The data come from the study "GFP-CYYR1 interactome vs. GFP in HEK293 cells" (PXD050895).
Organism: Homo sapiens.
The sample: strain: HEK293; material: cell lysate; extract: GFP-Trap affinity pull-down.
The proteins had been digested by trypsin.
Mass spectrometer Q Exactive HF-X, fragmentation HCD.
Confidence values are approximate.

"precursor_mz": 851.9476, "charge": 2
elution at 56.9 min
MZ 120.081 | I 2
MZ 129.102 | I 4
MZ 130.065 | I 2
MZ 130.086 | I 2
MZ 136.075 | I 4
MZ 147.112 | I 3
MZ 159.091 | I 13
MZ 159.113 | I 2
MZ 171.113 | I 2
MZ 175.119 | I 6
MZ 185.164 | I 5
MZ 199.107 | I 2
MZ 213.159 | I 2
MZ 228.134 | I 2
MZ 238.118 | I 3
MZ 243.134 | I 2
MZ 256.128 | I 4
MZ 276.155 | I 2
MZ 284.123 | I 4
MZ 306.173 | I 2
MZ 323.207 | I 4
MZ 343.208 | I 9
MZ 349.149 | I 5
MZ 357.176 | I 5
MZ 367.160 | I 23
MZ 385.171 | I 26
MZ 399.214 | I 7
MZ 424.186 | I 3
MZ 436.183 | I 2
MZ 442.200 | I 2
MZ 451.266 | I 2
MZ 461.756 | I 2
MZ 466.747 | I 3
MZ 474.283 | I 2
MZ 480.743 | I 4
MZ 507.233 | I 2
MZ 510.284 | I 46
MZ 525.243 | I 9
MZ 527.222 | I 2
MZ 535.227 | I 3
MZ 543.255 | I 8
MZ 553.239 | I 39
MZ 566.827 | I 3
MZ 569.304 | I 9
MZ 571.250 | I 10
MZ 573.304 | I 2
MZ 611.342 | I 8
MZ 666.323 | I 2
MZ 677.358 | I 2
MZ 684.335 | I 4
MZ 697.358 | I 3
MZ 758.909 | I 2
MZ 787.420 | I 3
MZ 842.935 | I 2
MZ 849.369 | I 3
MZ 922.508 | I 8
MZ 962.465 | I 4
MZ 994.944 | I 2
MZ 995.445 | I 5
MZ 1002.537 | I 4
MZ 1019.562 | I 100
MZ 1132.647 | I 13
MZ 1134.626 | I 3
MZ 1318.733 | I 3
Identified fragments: [(175.119, "y1"), (343.208, "y3"), (569.304, "y5"), (697.358, "y6"), (922.508, "y8"), (461.756, "y8²⁺"), (1019.562, "y9"), (510.284, "y9²⁺"), (1132.647, "y10"), (566.827, "y10²⁺"), (1318.733, "y11"), (758.909, "y13²⁺"), (787.420, "y14²⁺"), (284.123, "b3"), (385.171, "b4"), (571.250, "b5"), (684.335, "b6"), (1002.537, "y9-NH3"), (367.160, "b4-H2O"), (553.239, "b5-H2O"), (666.323, "b6-H2O"), (256.128, "a3"), (357.176, "a4"), (543.255, "a5"), (842.935, "precursor-H2O²⁺"), (171.113, "internal PT-CO"), (199.107, "internal PT"), (323.207, "internal PPK"), (451.266, "internal PPKQ"), (677.358, "internal PPKQPE"), (159.091, "imm W")]
Possible peptides:
* (ac)-SGPTWLPPKQPEPAR - 0.99
Chemical formula: C78H119N21O22
Theoretical neutral mass: 1701.8839 Da
Matched intensity: 78%
Protein's organism: Homo sapiens
Residues whose order the peaks leave open: P8-K9, P11-E12, P13-A14